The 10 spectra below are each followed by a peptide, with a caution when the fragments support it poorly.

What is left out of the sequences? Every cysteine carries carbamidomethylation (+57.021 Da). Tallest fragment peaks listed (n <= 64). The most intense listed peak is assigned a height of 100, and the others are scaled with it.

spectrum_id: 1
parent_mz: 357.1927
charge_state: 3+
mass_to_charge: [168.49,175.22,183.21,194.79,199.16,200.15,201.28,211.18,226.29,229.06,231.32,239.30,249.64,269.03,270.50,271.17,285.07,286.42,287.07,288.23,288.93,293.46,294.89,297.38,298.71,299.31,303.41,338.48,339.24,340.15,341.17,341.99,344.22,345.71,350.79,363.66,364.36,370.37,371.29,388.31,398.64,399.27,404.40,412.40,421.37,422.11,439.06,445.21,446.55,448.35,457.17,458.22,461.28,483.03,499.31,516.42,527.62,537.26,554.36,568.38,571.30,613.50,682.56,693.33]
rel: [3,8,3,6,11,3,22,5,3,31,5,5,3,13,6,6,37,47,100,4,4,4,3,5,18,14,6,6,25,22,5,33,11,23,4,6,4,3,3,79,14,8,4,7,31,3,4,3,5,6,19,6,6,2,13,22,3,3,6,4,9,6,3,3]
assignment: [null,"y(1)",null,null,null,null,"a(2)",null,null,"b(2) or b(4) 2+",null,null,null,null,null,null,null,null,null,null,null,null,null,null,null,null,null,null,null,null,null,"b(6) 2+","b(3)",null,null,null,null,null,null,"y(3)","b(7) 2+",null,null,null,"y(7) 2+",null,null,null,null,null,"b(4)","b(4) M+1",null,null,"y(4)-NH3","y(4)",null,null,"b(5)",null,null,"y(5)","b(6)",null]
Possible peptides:
1. DLDLPQNVR: 99%
Error: -0.1 ppm | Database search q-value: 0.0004

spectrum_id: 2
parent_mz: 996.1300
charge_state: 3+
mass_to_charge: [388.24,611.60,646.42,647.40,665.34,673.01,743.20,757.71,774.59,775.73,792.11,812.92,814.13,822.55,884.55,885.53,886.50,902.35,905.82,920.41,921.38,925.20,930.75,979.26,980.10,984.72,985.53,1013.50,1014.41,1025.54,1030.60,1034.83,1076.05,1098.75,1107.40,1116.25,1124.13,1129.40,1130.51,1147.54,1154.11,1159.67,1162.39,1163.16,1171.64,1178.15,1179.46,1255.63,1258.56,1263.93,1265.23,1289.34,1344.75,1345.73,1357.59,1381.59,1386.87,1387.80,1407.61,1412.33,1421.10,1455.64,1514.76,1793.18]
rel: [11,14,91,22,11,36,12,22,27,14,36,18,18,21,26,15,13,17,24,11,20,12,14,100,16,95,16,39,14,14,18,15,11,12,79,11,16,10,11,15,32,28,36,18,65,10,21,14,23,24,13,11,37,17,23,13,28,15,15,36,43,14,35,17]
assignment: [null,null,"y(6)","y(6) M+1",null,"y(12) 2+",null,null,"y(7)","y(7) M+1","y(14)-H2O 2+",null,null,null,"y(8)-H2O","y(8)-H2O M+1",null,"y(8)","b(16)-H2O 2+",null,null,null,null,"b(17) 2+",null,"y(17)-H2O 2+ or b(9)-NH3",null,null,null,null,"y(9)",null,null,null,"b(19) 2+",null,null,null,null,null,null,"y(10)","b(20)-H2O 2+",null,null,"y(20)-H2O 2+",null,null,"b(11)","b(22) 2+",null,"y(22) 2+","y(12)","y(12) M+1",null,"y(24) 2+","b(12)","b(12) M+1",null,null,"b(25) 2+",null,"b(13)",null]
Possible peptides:
1. KPLAGFEEEQEQQQGQEQQQGQGEQK: 99%
Error: -0.6 ppm | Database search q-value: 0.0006

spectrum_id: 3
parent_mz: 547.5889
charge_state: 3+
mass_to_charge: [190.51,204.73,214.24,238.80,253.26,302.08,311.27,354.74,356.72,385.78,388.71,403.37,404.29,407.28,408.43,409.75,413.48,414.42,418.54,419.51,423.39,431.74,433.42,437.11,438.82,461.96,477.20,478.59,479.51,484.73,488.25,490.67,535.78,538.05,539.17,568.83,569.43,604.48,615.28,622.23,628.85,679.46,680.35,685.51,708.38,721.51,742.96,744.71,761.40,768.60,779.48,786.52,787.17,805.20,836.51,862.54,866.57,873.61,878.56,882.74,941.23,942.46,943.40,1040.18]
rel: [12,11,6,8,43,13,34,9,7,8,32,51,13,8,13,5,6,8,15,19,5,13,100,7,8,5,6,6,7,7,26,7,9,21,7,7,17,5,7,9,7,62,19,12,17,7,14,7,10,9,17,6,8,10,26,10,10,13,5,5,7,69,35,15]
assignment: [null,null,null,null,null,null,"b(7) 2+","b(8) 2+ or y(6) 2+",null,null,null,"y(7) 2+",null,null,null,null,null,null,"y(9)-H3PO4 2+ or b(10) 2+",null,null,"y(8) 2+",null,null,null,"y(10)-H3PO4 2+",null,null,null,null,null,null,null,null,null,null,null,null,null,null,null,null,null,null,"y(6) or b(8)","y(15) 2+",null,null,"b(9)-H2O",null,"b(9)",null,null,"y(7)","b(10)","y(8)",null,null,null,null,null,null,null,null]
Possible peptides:
1. AQVHGGASAGPPT(ph)PSAR: 65%
2. AQVHGGASAGPPTPS(ph)AR: 20%

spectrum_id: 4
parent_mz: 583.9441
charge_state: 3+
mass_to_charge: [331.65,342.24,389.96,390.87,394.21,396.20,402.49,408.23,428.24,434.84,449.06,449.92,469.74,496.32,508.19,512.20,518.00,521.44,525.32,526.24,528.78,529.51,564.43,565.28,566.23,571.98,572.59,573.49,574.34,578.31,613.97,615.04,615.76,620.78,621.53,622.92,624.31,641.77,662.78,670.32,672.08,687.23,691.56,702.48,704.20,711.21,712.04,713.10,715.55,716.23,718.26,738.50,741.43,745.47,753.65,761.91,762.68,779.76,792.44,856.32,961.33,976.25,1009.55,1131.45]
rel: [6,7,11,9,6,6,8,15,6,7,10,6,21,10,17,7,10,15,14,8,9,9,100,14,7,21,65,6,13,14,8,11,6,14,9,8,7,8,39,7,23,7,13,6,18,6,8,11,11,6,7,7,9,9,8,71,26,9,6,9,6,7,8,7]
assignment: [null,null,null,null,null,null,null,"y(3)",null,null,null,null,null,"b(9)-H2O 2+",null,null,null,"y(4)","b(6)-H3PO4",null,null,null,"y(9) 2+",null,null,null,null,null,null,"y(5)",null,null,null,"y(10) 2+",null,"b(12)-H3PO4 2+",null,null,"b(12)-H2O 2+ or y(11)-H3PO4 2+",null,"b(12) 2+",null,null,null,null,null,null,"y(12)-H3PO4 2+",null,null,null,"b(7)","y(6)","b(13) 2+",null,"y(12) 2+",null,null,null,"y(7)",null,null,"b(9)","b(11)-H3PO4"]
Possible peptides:
1. GGLTT(ph)IDRDYGIFNK: 80%
2. GGLT(ph)TIDRDYGIFNK: 15%

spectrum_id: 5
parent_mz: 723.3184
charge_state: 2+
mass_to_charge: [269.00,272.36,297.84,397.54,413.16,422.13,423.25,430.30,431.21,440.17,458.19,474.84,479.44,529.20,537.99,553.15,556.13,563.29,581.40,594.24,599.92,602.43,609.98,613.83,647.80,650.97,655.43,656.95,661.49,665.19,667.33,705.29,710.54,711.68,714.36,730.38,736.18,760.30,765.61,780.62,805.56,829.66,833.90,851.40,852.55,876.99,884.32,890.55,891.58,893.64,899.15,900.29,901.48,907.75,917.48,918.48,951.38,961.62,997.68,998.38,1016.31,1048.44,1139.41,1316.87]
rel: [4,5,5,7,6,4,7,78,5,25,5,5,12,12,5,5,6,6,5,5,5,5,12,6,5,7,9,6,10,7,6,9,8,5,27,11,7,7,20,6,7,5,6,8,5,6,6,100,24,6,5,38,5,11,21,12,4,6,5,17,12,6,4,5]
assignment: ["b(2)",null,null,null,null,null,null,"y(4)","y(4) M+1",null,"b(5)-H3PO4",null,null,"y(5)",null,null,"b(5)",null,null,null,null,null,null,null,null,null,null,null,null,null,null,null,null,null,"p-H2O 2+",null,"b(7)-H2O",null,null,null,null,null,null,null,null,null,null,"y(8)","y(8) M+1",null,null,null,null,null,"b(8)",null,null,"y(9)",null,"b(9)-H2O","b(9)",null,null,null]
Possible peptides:
1. S(ph)TESAPTYVPGTR: 45%
2. ST(ph)ESAPTYVPGTR: 45%

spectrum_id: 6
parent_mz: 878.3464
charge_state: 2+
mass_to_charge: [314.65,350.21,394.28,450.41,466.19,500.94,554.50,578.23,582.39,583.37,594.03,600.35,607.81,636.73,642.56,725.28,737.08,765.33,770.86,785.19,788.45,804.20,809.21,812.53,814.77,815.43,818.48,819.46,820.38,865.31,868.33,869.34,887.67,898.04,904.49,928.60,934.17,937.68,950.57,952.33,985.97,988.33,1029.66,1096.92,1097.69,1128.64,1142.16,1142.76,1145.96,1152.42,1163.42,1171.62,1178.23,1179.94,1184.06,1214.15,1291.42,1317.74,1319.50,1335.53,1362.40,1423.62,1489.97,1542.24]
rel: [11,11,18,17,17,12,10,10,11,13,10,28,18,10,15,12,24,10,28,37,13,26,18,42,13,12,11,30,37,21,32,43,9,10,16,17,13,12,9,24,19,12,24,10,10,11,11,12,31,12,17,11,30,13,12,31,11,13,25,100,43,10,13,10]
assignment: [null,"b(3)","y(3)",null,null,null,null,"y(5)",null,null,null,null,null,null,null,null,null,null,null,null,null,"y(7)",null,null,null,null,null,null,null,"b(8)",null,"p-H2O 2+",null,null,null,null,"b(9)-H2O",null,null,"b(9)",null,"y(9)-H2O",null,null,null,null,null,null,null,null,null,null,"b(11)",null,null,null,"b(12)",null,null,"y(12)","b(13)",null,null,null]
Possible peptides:
1. DM(ox)SAPTMDSPELANM(ox)N: 85%
2. DMSAPTM(ox)DSPELANM(ox)N: 5%
Error: -0.8 ppm | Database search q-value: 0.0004

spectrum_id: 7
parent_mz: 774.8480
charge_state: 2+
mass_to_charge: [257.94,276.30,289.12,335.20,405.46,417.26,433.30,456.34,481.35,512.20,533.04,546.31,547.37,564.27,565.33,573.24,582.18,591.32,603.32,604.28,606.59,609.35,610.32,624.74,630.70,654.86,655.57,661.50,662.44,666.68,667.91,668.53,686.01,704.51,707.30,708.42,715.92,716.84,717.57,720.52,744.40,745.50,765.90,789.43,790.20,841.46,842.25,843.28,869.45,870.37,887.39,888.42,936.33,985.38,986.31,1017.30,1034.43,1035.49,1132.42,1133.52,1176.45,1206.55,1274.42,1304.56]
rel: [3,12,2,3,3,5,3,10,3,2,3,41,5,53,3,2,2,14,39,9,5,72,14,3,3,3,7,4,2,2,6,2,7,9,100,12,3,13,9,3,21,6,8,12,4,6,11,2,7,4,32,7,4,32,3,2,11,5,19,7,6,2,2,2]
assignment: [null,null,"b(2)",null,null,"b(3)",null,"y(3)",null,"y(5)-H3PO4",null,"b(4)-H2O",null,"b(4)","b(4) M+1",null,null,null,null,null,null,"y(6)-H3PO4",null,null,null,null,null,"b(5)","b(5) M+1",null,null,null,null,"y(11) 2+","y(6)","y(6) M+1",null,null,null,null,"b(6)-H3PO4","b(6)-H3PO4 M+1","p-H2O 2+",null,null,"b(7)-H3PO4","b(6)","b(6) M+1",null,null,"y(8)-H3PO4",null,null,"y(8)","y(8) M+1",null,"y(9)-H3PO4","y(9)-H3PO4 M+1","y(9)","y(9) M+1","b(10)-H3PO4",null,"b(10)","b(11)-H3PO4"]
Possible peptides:
1. (ac)-VFKFPT(ph)PPGT(ph)QK: 99%
Error: -0.8 ppm | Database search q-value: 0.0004

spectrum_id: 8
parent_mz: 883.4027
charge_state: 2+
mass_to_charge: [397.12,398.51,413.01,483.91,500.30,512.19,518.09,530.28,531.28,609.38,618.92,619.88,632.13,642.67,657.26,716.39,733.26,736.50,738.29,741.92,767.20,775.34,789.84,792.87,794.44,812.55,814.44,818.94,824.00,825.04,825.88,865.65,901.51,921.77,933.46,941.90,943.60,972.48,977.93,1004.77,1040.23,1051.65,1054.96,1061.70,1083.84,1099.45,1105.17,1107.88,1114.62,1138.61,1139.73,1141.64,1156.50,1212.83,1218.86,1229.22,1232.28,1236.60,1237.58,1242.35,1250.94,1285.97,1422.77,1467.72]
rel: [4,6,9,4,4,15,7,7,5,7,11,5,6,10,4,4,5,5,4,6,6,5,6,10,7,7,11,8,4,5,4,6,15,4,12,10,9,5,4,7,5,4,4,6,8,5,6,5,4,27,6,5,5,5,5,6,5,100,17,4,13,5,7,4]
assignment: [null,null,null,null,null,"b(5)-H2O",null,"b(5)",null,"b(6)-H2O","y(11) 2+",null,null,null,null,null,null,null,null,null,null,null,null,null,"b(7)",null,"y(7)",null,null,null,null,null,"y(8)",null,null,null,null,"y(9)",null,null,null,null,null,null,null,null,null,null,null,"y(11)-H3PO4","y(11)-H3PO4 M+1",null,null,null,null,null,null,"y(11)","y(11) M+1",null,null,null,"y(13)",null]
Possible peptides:
1. DDLSVPS(ph)ASPSDVQIR: 95%
Error: -1.3 ppm | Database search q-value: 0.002

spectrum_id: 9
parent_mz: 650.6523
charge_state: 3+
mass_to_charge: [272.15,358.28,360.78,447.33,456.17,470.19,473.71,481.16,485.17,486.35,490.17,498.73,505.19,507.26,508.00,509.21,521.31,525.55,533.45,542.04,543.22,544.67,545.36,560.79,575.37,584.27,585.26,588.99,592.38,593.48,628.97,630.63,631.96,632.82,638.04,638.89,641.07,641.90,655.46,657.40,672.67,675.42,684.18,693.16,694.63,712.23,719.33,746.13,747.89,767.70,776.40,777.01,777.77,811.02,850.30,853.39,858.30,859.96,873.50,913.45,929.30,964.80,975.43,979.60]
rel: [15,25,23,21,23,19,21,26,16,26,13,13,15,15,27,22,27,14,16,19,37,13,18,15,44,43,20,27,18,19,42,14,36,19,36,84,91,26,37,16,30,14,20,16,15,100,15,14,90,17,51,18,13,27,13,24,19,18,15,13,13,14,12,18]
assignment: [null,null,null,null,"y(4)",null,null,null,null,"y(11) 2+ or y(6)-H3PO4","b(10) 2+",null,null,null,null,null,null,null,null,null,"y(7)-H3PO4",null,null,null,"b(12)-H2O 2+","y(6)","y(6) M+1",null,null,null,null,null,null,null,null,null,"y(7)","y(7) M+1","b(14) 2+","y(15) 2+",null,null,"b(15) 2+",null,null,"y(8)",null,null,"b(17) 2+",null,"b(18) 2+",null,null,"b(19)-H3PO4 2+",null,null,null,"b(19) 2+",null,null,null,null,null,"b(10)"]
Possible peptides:
1. VPQIAQLASASTAAGGAGS(ph)GR: 90%
Error: -0.9 ppm | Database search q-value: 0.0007

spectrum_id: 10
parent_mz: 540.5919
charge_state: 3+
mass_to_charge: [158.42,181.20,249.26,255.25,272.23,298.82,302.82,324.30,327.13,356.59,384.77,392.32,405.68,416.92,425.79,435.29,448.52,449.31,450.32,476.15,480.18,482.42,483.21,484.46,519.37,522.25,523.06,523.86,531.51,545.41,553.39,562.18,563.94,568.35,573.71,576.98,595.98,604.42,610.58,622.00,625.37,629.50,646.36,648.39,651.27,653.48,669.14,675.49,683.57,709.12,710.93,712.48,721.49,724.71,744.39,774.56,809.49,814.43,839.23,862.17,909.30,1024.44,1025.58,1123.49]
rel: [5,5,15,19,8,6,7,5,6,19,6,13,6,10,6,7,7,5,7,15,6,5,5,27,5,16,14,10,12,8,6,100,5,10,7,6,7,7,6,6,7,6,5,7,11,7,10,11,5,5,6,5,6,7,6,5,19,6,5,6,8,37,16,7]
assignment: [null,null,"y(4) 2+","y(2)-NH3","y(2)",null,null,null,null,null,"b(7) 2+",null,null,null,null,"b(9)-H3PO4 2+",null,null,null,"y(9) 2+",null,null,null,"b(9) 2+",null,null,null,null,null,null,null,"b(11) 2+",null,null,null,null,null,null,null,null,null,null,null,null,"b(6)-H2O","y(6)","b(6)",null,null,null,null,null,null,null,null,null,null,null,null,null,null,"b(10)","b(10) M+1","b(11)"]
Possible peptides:
1. M(ox)PS(ph)LSGVQAGVPQPR: 85%
2. M(ox)PSLS(ph)GVQAGVPQPR: 10%
Error: +0.0 ppm | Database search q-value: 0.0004

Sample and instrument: The study asks which phosphorylation events depend on the kinase TAR1 in Chlamydomonas reinhardtii under photoautotrophic nitrogen-deficient conditions with air containing 5% CO2. Wild type, the tar1-1 mutant and a third line (C1, probably a complemented line) were sampled at 0, 0.5 and 6 h, with four replicates each, for phosphoproteomics. Cleaved with trypsin. MS used: LTQ Orbitrap. Expect fragment mass errors of up to 0.5 m/z.